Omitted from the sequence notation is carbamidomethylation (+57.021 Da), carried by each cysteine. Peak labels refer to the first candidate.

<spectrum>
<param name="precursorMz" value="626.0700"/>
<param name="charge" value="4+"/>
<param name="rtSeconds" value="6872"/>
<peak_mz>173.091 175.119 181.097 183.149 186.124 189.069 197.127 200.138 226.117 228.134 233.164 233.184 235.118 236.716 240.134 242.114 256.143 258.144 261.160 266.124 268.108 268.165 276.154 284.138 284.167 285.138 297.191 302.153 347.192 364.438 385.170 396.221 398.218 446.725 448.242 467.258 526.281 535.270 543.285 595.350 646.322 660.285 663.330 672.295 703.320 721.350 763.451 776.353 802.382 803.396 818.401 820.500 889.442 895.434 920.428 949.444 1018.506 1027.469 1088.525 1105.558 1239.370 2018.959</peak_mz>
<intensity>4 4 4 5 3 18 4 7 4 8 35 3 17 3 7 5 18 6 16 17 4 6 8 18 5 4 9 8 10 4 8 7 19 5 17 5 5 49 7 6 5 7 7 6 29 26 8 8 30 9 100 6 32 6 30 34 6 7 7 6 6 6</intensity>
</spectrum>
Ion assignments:
- 276.154: y(2) +EK
- 347.192: y(3) +A
- 448.242: y(4) +T
- 535.270: y(5) +S
- 721.350: y(6) +W
- 818.401: y(7) +P
- 889.442: y(8) +A
- 261.160: b(2) +LF
- 398.218: b(3) +H
- 526.281: b(4) +Q
- 663.330: b(5) +H
- 920.428: b(7) +QE
- 1088.525: b(9) +PA
- 258.144: y(2)-H2O
- 1018.506: b(18)-H2O++
- 233.164: a(2)
- 173.091: internal TA
- 200.138: internal AK
- 256.143: internal PW-CO
- 266.124: internal HQ
- 268.165: internal PAV
- 284.138: internal PW
- 297.191: internal PAK
- 672.295: internal PWSTAE
First choice: LFHQHQEPAKPAVQ[Deamidated]APWSTAEK (confidence 90%); LFHQHQEPAKPAVQAPWSTAEK selected as M+1 (confidence 10%)
The 1 Da shift has two readings: isotope or deamidation.
Formula: C114H169N31O33
Explained intensity: 60%
Bond coverage: 13 of 21
Measured neutral mass: 2500.251 Da

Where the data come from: Derived from Homo sapiens. Sample details: method: SILAC spike-in standard, Q Exactive LC-MS/MS. The protease used was trypsin. The peptide ions were fragmented by HCD.